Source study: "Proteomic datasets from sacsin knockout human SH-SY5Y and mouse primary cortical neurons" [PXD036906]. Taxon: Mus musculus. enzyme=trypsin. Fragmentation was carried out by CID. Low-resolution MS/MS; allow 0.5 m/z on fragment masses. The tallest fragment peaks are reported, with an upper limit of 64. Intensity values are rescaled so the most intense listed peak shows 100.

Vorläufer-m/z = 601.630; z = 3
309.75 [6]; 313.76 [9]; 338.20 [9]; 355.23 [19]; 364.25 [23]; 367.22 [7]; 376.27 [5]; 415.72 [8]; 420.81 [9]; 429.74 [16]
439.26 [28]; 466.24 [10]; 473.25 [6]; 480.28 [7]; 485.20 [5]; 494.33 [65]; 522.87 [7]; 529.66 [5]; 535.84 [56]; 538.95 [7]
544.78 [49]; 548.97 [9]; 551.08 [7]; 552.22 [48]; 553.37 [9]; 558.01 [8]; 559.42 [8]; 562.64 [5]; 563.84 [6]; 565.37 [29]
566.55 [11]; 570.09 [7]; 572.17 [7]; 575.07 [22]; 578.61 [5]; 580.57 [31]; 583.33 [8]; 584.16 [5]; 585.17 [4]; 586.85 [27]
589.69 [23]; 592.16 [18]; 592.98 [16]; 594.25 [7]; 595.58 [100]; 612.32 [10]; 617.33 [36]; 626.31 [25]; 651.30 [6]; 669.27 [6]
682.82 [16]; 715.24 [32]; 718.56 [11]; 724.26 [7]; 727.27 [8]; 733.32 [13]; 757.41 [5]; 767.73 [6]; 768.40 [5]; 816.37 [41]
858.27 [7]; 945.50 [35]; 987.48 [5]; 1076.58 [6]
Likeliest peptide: [TMT6plex]-HVC[Carbamidomethyl]TMETYITYR 99%
Monoisotopic mass: 1801.8694 Da | Bonds covered: 10 of 11 | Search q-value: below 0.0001 | Observed mass: 1801.868 Da
Fragment ions: 595.58 (prec-H2O+++), 494.33 (b6++), 535.84 (b7-H2O++), 544.78 (b7++), 552.22 (y4), 816.37 (y6), 617.33 (b8-H2O++), 945.50 (y7), 715.24 (y5), 439.26 (y3), 626.31 (b3 or b8++), 364.25 (b4++), 589.69 (y9++), 429.74 (b5++), 682.82 (b9++), 733.32 (b10++), 466.24 (b2), 553.37 (y4 M+1), 313.76 (b3++), 338.20 (y2), 727.27 (b4), 858.27 (b5), 367.22 (b1), 538.95 (y8++), 669.27 (y10++), 473.25 (y7++), 1076.58 (y8), 987.48 (b6)